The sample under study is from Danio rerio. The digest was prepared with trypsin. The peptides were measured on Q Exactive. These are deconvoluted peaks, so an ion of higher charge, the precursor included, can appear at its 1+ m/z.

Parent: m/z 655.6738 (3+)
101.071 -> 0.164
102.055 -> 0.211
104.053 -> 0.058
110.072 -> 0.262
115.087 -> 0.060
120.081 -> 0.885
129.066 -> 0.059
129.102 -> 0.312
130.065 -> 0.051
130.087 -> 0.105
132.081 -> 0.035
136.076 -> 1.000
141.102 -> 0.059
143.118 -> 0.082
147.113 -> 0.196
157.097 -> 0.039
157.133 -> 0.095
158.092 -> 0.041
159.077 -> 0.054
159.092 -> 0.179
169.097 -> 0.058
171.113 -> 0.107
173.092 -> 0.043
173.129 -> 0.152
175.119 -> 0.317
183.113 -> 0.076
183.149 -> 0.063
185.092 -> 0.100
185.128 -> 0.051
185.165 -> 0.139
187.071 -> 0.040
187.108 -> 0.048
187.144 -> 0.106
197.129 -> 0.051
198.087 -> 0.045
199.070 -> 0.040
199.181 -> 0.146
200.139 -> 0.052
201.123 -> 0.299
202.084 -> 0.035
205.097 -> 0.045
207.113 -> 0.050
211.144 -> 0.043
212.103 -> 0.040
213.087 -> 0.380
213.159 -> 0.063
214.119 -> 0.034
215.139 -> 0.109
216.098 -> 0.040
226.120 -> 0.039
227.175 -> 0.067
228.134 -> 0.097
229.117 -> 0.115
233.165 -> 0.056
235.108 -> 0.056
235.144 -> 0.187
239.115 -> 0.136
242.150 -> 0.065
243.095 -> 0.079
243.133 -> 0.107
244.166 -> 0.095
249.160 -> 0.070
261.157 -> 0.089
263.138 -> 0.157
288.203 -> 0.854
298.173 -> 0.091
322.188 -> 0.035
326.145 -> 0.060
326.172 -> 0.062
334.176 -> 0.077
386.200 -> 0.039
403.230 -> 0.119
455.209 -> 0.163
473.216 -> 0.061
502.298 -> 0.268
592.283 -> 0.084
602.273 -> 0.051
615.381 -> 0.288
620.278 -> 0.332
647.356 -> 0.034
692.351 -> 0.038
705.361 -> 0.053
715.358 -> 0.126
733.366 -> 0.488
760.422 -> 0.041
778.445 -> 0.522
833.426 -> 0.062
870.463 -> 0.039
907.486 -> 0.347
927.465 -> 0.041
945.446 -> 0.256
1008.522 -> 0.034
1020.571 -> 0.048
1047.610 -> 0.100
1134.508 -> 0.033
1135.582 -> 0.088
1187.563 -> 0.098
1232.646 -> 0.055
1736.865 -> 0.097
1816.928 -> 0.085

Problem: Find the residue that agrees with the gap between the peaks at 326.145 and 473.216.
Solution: The separation is 147.071, consistent with phenylalanine (F) at residue mass 147.068.

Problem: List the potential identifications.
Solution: {"THSFFIPDIEYLVDLR": "very high"}

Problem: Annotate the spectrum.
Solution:
136.076: Imm-Y
120.081: Imm-F
288.203: y2
778.445: y6
733.366: b6
213.087: internal PD
907.486: y7
620.278: b5
175.119: y1
201.123: internal DI-28
615.381: y5
502.298: y4
110.072: Imm-H
945.446: b8
102.055: Imm-E
185.165: internal LV-28
239.115: b2
715.358: b6-18
403.230: y3
229.117: internal DI
215.139: internal IE-28
243.133: internal IE
185.092: internal PD-28
1187.563: b10
261.157: internal FI
592.283: a5
183.149: internal IP-28
213.159: internal LV
326.172: internal IPD
473.216: b4
326.145: b3
233.165: internal FI-28
235.108: internal SF
1232.646: y10
602.273: b5-18
207.113: internal SF-28
1020.571: y8
211.144: internal IP
158.092: y1-17
386.200: y3-17

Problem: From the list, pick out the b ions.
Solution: b2, b3, b4, b5, b6, b8 and b10.